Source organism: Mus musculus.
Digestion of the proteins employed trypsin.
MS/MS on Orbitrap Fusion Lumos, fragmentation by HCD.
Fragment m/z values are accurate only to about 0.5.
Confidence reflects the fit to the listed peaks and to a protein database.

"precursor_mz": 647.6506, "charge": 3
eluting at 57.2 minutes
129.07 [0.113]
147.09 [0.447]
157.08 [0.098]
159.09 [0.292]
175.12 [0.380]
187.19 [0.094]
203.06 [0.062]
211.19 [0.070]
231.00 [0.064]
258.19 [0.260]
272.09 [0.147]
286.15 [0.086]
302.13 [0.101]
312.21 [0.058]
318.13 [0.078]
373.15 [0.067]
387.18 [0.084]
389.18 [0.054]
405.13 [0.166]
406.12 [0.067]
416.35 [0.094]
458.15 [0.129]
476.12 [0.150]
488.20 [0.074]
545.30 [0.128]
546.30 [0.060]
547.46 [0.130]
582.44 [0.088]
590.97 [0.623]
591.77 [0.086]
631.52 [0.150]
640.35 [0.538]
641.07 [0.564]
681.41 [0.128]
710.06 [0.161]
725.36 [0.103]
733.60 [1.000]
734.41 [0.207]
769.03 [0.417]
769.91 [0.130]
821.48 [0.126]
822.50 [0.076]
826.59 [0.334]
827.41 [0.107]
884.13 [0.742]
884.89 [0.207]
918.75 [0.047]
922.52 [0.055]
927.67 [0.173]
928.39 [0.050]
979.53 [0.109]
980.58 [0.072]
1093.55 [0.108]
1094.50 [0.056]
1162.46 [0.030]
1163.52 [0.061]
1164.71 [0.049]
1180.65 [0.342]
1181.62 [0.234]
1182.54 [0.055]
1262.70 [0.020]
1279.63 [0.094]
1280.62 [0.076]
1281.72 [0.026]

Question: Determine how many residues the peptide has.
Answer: Number of residues: 17.

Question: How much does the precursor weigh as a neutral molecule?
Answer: Using (m/z − 1.00728) × 3, the mass is 1939.930 Da.

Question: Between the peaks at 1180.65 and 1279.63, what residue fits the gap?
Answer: A difference of 98.98 is observed; it matches valine (V), residue mass 99.07.

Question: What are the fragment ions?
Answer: 147.09 [y1], 416.35 [y3], 545.30 [y4], 821.48 [y6], 922.52 [y7], 979.53 [y8], 1093.55 [y9], 547.46 [y9++], 1180.65 [y10], 590.97 [y10++], 1279.63 [y11], 640.35 [y11++], 733.60 [y12++], 769.03 [y13++], 826.59 [y14++], 884.13 [y15++], 927.67 [y16++], 175.12 [b2], 405.13 [b4], 203.06 [b4++], 476.12 [b5], 129.07 [y1-H2O], 286.15 [y2-NH3], 1163.52 [y10-NH3], 1262.70 [y11-NH3], 631.52 [y11-H2O++], 157.08 [b2-H2O], 272.09 [b3-H2O], 387.18 [b4-H2O], 458.15 [b5-H2O], 159.09 [immonium W], 546.30 [y4 isotope], 822.50 [y6 isotope], 980.58 [y8 isotope], 1094.50 [y9 isotope], 1164.71 [y10-NH3 isotope], 1181.62 [y10 isotope], 1280.62 [y11 isotope]

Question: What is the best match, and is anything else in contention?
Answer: SSDDAWVSNGTYLELRK
Confidence in the match: 0.99
Alternative assignments: nothing close